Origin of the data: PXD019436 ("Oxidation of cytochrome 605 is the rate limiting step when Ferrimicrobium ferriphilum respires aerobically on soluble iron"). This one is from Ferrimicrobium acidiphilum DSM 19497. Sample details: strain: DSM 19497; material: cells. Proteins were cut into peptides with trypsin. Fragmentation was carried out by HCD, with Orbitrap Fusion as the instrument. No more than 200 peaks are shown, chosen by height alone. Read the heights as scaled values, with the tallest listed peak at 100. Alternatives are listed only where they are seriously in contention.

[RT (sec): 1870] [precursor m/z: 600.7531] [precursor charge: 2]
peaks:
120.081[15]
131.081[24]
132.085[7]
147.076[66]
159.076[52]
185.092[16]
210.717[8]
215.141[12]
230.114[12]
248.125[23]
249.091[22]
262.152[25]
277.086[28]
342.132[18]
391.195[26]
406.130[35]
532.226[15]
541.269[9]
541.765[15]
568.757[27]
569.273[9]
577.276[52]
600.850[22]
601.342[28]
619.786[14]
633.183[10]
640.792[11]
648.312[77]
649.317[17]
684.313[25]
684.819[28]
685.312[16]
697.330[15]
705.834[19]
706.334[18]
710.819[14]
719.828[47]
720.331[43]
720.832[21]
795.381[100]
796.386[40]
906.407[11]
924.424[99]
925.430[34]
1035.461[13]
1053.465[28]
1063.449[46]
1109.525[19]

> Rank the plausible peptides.
M[+15.9949]EQ[+0.9840]FAWESR - confident, 99%

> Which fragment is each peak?
262.152 y2 +SR
391.195 y3 +E
577.276 y4 +W
648.312 y5 +A
795.381 y6 +F
924.424 y7 +Q[+0.9840]
1053.465 y8 +E
277.086 b2 +M[+15.9949]E
406.130 b3 +Q[+0.9840]
906.407 y7-18
1035.461 y8-18
342.132 b3-64
249.091 a2
568.757 precursor-64^2
120.081 immonium F
649.317 y5+i
796.386 y6+i
925.430 y7+i

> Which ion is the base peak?
m/z 795.381 = y6; the last 6 residues (FAWESR), charge 1+.

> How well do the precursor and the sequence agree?
That is an error of -0.1 ppm, since the calculated m/z is 600.7531.